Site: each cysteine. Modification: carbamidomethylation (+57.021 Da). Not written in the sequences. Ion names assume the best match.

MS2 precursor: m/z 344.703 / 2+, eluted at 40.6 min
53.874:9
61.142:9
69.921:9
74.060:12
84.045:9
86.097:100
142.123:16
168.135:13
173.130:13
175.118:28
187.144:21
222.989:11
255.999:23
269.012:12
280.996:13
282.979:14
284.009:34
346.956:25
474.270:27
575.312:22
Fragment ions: y(5) = 474.270, y(6) +T = 575.312, a(2) = 187.144, imm T = 74.060, imm L/I = 86.097
Proposed peptides:
1) ITGVGNK [90%]
Elemental formula: C29H53N9O10; Calculated mass: 687.3915 Da; Bonds covered: 2 of 6; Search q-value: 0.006; Organism: Streptococcus pneumoniae; Order not fixed by the main ion series: G3-K7

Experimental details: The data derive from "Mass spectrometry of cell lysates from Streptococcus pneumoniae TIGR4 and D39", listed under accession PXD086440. The study's record names Streptococcus pneumoniae TIGR4 and Streptococcus pneumoniae D39. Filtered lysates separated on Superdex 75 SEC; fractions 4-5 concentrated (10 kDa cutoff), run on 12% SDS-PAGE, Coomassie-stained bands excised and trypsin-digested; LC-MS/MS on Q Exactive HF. Digest: trypsin. The instrument used was Q Exactive HF.